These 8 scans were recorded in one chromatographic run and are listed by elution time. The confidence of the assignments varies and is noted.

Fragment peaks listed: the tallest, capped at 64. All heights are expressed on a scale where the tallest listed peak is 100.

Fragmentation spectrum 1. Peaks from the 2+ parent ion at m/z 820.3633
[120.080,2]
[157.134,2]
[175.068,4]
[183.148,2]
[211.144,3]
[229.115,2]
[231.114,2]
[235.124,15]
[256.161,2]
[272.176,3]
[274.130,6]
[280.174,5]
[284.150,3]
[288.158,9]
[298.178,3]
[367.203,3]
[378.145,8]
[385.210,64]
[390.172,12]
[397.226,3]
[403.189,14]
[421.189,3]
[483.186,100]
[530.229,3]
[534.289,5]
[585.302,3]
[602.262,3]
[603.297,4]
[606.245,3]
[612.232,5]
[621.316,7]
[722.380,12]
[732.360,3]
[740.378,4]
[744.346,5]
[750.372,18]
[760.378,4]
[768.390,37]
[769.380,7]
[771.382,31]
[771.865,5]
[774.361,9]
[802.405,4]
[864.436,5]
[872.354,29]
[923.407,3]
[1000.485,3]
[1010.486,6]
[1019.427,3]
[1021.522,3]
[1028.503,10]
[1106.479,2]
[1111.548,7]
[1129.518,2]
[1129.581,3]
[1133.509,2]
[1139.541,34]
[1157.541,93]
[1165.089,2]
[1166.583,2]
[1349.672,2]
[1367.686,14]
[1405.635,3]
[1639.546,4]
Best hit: HPWLSFPYEPIS[Phospho]S - low, 55%; or HPWLSFPYEPISS[Phospho] - low, 45%
Precursor neutral mass: 1638.712 Da
Fragment assignments (top candidate):
483.186 → y4
1157.541 → b9
385.210 → y4-98
768.390 → b6
1139.541 → b9-18
771.382 → prec-98^2+
872.354 → y7
750.372 → b6-18
235.124 → b2
403.189 → b3-18
1367.686 → b11
390.172 → internal-PYE
1028.503 → b8
288.158 → y3-98
774.361 → y7-98
378.145 → internal-PIS[Phospho]
621.316 → b5
1010.486 → b8-18
534.289 → b4
612.232 → y5
175.068 → y2-98
603.297 → b5-18
1019.427 → y8
211.144 → internal-PI
397.226 → internal-PWL
1405.635 → y11
1349.672 → b11-18
120.080 → imm(F)

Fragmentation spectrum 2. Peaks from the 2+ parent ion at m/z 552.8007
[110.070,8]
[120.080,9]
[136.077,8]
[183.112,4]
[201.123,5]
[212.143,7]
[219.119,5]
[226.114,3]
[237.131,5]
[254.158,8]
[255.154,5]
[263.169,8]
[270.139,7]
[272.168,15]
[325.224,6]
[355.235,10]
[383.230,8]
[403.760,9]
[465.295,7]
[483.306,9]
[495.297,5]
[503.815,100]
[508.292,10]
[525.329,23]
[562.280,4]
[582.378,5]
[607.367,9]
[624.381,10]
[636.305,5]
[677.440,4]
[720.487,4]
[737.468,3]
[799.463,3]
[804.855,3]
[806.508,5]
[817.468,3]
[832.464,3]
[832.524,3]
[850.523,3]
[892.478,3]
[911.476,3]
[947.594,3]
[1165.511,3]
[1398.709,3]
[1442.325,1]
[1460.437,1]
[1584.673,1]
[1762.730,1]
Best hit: SLS[Phospho]LVPRPR - very high, 98%
Calculated mass: 1103.5852 Da
Precursor neutral mass: 1103.587 Da
Stretches of unproven order: S1-L2, L4-V5, P6-R7, P8-R9
Fragment assignments:
503.815 → prec-98^2+
525.329 → y4
272.168 → y2
508.292 → y4-17
607.367 → y5-17
403.760 → y7-98^2+
263.169 → y4^2+
383.230 → b4-98
270.139 → b3-98
201.123 → b2
806.508 → y7-98
183.112 → b2-18
737.468 → y6

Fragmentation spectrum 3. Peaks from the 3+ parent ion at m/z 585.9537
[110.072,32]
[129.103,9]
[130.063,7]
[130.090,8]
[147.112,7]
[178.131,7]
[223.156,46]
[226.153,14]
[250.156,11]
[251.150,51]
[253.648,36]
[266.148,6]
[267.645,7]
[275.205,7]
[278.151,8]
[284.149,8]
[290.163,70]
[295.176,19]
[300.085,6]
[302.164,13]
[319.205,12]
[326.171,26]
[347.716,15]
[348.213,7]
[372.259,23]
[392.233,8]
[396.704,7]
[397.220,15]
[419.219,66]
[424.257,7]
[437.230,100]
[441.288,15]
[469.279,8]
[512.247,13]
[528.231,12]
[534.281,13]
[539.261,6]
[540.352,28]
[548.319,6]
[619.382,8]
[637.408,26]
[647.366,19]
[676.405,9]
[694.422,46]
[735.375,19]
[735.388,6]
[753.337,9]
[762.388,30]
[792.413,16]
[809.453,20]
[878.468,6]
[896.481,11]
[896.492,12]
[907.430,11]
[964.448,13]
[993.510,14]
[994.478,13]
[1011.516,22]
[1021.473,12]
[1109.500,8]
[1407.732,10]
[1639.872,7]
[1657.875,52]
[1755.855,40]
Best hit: HIWPLDSDGPVS[Phospho]PKK - very high, 99%
Calculated mass: 1754.8393 Da
Precursor neutral mass: 1754.839 Da
Stretches of unproven order: H1-I2, P10-V11
Fragment assignments:
437.230 → b3
419.219 → b3-18
251.150 → b2
223.156 → a2
694.422 → y7-98
1755.855 → prec
110.072 → imm(H)
762.388 → b6
540.352 → y5-98
326.171 → internal-PLD
637.408 → y6-98
372.259 → y3
1011.516 → y10-98
809.453 → y8-98
735.375 → y6
647.366 → b5
792.413 → y7
441.288 → y4-98
347.716 → y7-98^2+
226.153 → internal-PK
964.448 → b8
994.478 → y9
534.281 → b4
512.247 → internal-WPLD
528.231 → internal-PLDSD
1021.473 → b9
319.205 → y6-98^2+
896.481 → y9-98
907.430 → y8
1407.732 → y13-98
129.103 → y1-18
1109.500 → y10
147.112 → y1
396.704 → y7^2+
275.205 → y2
267.645 → b4^2+
539.261 → y4

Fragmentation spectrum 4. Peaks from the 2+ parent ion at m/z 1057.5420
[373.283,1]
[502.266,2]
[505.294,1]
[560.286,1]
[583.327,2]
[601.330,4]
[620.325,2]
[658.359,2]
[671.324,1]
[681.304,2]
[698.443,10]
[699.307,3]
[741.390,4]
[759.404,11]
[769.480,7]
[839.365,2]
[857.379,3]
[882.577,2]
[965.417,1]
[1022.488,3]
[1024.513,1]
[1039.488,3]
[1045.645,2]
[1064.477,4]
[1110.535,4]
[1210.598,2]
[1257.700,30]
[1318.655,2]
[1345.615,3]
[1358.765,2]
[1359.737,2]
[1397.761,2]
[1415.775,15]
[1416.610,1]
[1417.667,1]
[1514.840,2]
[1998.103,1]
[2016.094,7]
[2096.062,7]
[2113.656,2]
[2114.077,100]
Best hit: LAFS[Phospho]TVGTPDYIAPEVLLK - high, 90%; or LAFST[Phospho]VGTPDYIAPEVLLK - very low, 5%
Calculated mass: 2113.0748 Da
Precursor neutral mass: 2113.069 Da
Stretches of unproven order: L1-T5, P9-D10, P14-V16, L17-K19
Fragment assignments (top candidate):
2114.077 → prec
1257.700 → y11
1415.775 → y13
759.404 → b8-98
698.443 → y6
769.480 → y7
601.330 → b6-98
857.379 → b8
1345.615 → b12
699.307 → b6
839.365 → b8-18
1045.645 → y9
1514.840 → y14
658.359 → b7-98
681.304 → b6-18
1318.655 → b13-98
502.266 → b5-98
1358.765 → y12
1397.761 → y13-18
882.577 → y8
373.283 → y3

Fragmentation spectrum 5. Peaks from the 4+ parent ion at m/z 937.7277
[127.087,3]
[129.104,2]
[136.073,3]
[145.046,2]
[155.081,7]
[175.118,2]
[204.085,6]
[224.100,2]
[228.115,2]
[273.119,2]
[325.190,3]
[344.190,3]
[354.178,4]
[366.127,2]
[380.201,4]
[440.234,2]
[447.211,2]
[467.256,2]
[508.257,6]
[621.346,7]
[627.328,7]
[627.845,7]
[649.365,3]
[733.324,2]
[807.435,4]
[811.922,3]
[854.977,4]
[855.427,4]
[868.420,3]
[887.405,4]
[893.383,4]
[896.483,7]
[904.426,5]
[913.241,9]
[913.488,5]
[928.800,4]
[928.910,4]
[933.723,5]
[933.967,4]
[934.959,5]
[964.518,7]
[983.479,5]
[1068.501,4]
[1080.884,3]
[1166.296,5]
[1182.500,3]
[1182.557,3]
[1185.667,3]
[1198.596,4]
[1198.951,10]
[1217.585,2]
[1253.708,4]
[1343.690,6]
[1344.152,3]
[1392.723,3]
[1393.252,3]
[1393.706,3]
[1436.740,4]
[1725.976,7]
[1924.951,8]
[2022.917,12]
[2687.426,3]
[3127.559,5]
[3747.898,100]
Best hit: GPPQQINTKPPLLNNLGSASNVSS[Phospho]PIAVNSERPDR - moderate, 65%; or GPPQQINTKPPLLNNLGSASNVS[Phospho]SPIAVNSERPDR - very low, 20%; or none of these - very low, 15%
Precursor neutral mass: 3746.882 Da
Fragment assignments (top candidate):
3747.898 → prec
2022.917 → y19
913.241 → prec-98^4+
1924.951 → y19-98
155.081 → b2
627.845 → b12-17^2+
964.518 → b9
627.328 → y11^2+
621.346 → b6
1725.976 → b16
508.257 → b5
1343.690 → y26-98^2+
913.488 → prec-98^4+ 13C
904.426 → y16^2+
3127.559 → y29
1068.501 → y20^2+
1253.708 → b12-18
1198.596 → y33^3+
354.178 → internal-PQQ
928.800 → y26^3+
854.977 → b16-17^2+
855.427 → y16-98^2+
127.087 → a2
344.190 → internal-NTK
811.922 → y15-98^2+
1080.884 → y30^3+
1182.557 → y22^2+
1344.152 → y25^2+
649.365 → internal-PPLLNN
175.118 → y1
273.119 → y2-17

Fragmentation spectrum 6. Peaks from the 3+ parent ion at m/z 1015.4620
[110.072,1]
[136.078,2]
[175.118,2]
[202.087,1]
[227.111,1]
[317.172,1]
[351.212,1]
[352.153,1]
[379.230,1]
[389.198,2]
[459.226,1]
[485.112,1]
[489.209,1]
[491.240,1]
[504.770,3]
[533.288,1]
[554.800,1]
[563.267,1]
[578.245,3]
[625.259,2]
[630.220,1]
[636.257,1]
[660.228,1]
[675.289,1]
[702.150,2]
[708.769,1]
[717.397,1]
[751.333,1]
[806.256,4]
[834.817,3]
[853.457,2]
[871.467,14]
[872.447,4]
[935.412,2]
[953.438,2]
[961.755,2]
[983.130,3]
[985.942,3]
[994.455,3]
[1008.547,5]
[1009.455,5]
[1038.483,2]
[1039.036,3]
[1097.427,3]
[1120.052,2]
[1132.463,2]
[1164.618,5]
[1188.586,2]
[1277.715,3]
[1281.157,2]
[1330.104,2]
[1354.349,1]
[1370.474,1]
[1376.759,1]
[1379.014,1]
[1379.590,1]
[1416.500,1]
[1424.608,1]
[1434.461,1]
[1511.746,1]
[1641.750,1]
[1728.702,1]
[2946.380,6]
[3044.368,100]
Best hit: [Acetyl]-M[Oxidation]QS[Phospho]PSHYQSSYYAVLGVHPGASAAEIR - high, 90%
Calculated mass: 3043.3535 Da
Precursor neutral mass: 3043.364 Da
Stretches of unproven order: M1-S3, P4-S5, Y7-A13, G16-V17, P19-G20, A21-I26
Fragment assignments:
3044.368 → prec
871.467 → y9
1164.618 → y12
1009.455 → prec-18^3+
806.256 → b6
504.770 → y10^2+
834.817 → b13^2+
1277.715 → y13
136.078 → imm(Y)
175.118 → y1
853.457 → y9-18
1038.483 → b18-98^2+
1120.052 → y21^2+
1188.586 → y22^2+
1330.104 → b25-98^2+
110.072 → imm(H)
485.112 → b3
717.397 → y7
1376.759 → y14
1416.500 → b11-18

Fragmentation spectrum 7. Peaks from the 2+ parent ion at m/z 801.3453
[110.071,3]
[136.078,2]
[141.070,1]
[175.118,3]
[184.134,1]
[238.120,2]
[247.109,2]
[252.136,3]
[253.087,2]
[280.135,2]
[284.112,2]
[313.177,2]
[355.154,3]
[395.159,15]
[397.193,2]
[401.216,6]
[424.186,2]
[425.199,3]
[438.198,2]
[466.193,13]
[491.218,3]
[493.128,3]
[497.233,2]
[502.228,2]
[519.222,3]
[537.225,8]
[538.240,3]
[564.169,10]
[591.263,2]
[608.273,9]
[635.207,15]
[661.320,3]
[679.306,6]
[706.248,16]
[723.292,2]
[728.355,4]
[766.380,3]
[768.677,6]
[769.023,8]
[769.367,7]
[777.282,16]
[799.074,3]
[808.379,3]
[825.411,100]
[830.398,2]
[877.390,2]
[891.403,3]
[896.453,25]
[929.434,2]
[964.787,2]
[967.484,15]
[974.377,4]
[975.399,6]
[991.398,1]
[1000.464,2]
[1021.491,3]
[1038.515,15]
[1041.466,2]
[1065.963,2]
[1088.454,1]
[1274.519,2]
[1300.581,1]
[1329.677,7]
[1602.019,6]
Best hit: [Acetyl]-AS[Phospho]PDAAAAPPTEPER - very high, 99%
Calculated mass: 1600.6770 Da
Precursor neutral mass: 1600.676 Da
Stretches of unproven order: A1-S2, P3-D4, P10-E12, P13-E14
Fragment assignments:
825.411 → y7
896.453 → y8
777.282 → b8
706.248 → b7
395.159 → b4-98
1038.515 → y10
967.484 → y9
635.207 → b6
466.193 → b5-98
564.169 → b5
608.273 → b7-98
537.225 → b6-98
401.216 → y3
679.306 → b8-98
728.355 → y6
175.118 → y1
808.379 → y7-17
493.128 → b4
661.320 → y13^2+
1021.491 → y10-17
497.233 → internal-PDAAAA

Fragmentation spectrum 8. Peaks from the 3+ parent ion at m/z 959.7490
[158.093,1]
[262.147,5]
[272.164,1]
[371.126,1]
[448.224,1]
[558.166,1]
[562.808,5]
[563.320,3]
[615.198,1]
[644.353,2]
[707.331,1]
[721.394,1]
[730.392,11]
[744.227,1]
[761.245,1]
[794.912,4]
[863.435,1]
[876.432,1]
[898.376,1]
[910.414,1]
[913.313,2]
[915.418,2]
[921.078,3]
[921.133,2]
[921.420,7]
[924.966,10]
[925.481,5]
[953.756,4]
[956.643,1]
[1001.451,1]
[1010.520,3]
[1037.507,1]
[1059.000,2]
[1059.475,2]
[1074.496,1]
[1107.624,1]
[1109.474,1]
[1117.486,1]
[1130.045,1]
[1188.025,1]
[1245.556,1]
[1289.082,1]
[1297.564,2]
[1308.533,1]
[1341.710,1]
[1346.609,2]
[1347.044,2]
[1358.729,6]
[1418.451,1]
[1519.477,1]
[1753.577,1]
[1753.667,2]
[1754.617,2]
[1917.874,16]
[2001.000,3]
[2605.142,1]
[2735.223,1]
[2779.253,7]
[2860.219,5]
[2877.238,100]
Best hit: NASDDEETS[Phospho]PYETPHPNIRPVGESR - moderate, 75%; or NASDDEET[Phospho]SPYETPHPNIRPVGESR - very low, 15%
Precursor neutral mass: 2876.225 Da
Fragment assignments (top candidate):
730.392 → y13^2+
924.966 → y16^2+
1358.729 → y12
262.147 → y2
562.808 → y10^2+
953.756 → prec-18^3+
794.912 → y14^2+
1010.520 → y9-17
1297.564 → y23-98^2+
1059.000 → y18^2+
1418.451 → b12
1753.577 → b15
371.126 → b4-17
721.394 → y13-18^2+
744.227 → b7-17
876.432 → y15^2+
1188.025 → y20^2+
1245.556 → y21^2+
1308.533 → b23^2+
2605.142 → y22
761.245 → b7
158.093 → a2
615.198 → b6-17
1341.710 → y12-17
1519.477 → b13

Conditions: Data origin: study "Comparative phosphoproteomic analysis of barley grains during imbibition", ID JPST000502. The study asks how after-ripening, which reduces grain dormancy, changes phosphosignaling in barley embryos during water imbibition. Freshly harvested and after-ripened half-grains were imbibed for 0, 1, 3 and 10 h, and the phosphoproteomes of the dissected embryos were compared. Embryos from imbibed half-grains were extracted in 8 M urea, digested with Lys-C and trypsin, and SDB-XC desalted. Phosphopeptides were enriched by HAMMOC titania tips and analysed by LC-MS/MS on a TripleTOF 5600. Recorded for this sample: organism: Hordeum vulgare; strain: Golden Promise; material: embryo; extract: phosphopeptide enrichment (HAMMOC, titania). Digest: trypsin. The instrument in this experiment was TripleTOF 5600.